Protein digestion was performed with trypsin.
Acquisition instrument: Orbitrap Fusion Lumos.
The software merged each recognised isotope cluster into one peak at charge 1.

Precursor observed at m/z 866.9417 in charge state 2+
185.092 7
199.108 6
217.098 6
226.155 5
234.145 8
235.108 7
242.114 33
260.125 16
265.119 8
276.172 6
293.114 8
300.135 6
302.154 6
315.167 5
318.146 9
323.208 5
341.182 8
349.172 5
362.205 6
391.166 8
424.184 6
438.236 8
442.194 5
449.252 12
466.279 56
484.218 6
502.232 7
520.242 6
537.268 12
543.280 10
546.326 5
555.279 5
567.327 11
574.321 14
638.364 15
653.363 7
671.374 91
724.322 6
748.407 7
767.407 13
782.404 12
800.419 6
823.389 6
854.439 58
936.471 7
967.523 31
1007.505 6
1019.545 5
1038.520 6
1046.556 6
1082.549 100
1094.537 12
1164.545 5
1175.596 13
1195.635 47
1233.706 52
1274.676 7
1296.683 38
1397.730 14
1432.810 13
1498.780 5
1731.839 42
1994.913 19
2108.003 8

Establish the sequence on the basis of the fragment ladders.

Precursor m/z 866.9417 at 2+ works out to 1731.869 Da neutral mass.

y series read C-terminus first; origin at water plus a proton (19.018):
y? 466.279: +447.261 = a stretch that the mass alone does not identify
y? 567.327: +101.048 = T
y? 638.364: +71.037 = A
y? 767.407: +129.043 = E
y? 854.439: +87.032 = S
y? 967.523: +113.084 = L/I
y? 1082.549: +115.026 = D
y? 1195.635: +113.086 = L/I
y? 1296.683: +101.048 = T
y? 1397.730: +101.047 = T
y? 1498.780: +101.050 = T
Interval from the last y ion to the full peptide (MH+): 234.10 = a gap (could be A + Y, or F + S, or H + P, in either order)

These steps get as far as {234.10}TTTLDLSEAT{447.261}, leaving the gaps open. Any L could be I.

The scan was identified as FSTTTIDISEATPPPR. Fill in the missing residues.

234.10: FS, 234.100 by calculation
447.261: PPPR, 447.259 by calculation
The whole peptide comes to 1731.868 Da, against 1731.869 measured.

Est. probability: 99%
Matched peaks:
  1082.549 y(10)
  854.439 y(8)
  466.279 y(4)
  1195.635 y(11)
  1296.683 y(12)
  967.523 y(9)
  638.364 y(6)
  1397.730 y(13)
  767.407 y(7)
  449.252 y(4)-NH3
  567.327 y(5)
  318.146 b(3)-H2O
  235.108 b(2)
  520.242 b(5)-H2O
  217.098 b(2)-H2O
  199.108 int(TP)
  1498.780 y(14)